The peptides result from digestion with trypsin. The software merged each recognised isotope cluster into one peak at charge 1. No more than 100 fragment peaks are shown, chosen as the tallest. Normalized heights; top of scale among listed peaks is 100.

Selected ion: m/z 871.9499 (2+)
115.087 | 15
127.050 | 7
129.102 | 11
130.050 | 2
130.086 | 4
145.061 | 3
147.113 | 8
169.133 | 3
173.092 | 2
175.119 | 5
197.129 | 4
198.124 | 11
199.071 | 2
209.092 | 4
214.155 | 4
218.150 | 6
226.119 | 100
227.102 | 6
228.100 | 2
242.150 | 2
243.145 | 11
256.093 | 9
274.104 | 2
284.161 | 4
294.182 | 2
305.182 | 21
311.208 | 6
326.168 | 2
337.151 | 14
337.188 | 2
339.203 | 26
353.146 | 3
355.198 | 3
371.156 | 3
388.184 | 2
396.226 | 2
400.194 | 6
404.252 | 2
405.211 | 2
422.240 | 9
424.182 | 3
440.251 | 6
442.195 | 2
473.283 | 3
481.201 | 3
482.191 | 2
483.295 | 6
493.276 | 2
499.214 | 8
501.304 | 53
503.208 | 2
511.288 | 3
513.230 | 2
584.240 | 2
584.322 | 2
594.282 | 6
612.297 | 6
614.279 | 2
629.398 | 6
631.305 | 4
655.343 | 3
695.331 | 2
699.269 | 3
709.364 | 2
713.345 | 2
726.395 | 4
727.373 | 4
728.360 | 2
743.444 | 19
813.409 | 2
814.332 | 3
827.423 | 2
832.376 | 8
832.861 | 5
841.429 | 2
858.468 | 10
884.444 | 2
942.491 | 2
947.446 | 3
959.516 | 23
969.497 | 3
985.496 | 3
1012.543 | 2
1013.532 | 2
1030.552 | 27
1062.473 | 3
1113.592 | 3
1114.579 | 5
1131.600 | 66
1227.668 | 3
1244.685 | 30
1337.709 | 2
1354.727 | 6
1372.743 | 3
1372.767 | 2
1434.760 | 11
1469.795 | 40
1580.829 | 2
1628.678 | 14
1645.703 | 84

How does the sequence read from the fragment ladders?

Precursor: m/z 871.9499; charge: 2+; neutral mass: 1741.885 Da.

y series, reading in from the C-terminus, initial value water plus a proton (19.018):
y1 147.113: +128.095 = K
y2 218.150: +71.037 = A
y3 305.182: +87.032 = S
y4 404.252: +99.070 = V
y5 501.304: +97.052 = P
y6 629.398: +128.094 = K
y7 743.444: +114.046 = N
y8 858.468: +115.024 = D
y9 959.516: +101.048 = T
y10 1030.552: +71.036 = A
y11 1131.600: +101.048 = T
y12 1244.685: +113.085 = L/I
y13 1372.743: +128.058 = Q
y14 1469.795: +97.052 = P
Gap between the last y ion and the whole peptide (MH+): 273.10 = tentatively C(+57.02) + L/I, or S + W, order unknown

In the b series, reading runs from the N-terminus and begins at a proton (1.007):
b2 145.061: +144.054 = tentatively G + S, order unknown
b3 274.104: +129.043 = E
b4 371.156: +97.052 = P
b5 499.214: +128.058 = Q
b6 612.297: +113.083 = L/I
b7 713.345: +101.048 = T

Reading, N- to C-terminus: {144.054}EPQLTATDNKPVSAK (unresolved stretches are given as masses). Read L as L or I.

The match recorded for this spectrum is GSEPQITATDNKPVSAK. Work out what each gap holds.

GS accounts for the 144.054 gap (calc. 144.053).
Calculated mass 1741.885 Da; observed 1741.885 Da.

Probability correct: 99%
Explained peaks: b_2-H2O (127.050); y_1-H2O (129.102); y_1-NH3 (130.086); b_2 (145.061); y_1 (147.113); internal PV-CO (169.133); internal TA (173.092); internal PV (197.129); internal PQ-CO (198.124); internal EP-H2O (209.092); internal QI-CO (214.155); y_2 (218.150); internal PQ (226.119); internal EP (227.102); internal QI (242.150); internal NK (243.145); b_3-H2O (256.093); b_3 (274.104); internal PVS (284.161); y_3 (305.182); internal PQI (339.203); b_4-H2O (353.146); internal PVSA (355.198); b_4 (371.156); y_4 (404.252); internal PQIT (440.251); internal SEPQ (442.195); b_5-H2O (481.201); b_5-NH3 (482.191); y_5-H2O (483.295); b_5 (499.214); y_5 (501.304); internal PQITA (511.288); b_6-H2O (594.282); b_6 (612.297); y_6 (629.398); b_7-H2O (695.331); b_7 (713.345); y_14-H2O++ (726.395); y_7 (743.444); y_8 (858.468); y_9-NH3 (942.491); y_9 (959.516); y_10-H2O (1012.543); y_10-NH3 (1013.532); y_10 (1030.552); y_11-H2O (1113.592); y_11-NH3 (1114.579); y_11 (1131.600); y_12-NH3 (1227.668); y_12 (1244.685); y_13-H2O (1354.727); y_13 (1372.743); y_14 (1469.795); y_15-H2O (1580.829)